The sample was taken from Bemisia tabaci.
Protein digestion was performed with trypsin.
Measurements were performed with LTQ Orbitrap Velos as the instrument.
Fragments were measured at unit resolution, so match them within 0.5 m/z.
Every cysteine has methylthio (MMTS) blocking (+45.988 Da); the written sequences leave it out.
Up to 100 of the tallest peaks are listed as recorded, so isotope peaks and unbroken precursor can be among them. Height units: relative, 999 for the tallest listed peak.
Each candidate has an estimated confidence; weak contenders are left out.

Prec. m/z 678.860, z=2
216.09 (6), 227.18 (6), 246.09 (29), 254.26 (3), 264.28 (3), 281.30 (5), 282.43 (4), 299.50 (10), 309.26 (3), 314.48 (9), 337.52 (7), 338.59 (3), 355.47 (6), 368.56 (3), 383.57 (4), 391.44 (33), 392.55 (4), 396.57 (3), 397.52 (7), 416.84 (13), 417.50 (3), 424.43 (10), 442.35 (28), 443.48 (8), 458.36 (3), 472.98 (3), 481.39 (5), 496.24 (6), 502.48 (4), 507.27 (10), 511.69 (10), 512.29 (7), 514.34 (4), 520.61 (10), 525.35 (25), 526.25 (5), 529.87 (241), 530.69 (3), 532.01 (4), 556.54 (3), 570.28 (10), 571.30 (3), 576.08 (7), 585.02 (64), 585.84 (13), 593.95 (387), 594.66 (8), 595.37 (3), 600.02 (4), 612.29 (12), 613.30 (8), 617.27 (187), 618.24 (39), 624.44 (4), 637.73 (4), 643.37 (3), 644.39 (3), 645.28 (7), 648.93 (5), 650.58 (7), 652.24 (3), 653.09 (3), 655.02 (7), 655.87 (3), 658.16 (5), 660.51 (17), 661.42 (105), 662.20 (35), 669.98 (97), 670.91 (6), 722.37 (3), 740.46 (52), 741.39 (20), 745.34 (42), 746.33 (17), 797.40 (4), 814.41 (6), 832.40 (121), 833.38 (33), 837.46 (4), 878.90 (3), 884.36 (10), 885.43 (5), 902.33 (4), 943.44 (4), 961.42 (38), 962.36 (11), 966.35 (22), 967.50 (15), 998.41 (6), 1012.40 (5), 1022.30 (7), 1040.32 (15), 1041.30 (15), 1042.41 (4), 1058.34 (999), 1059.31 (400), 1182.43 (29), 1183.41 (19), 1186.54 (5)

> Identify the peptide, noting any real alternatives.
GIKPESKPESER, 99%

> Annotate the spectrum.
617.27	y5
745.34	y6
832.40	y7
961.42	y8
1058.34	y9
529.87	y9(2+)
593.95	y10(2+)
525.35	b5
740.46	b7
966.35	b9
1182.43	b11
585.02	y10-18(2+)
669.98	p-18(2+)
526.25	b5+i
618.24	y5+i
741.39	b7+i
746.33	y6+i
833.38	y7+i
962.36	y8+i
967.50	b9+i
1059.31	y9+i
1183.41	b11+i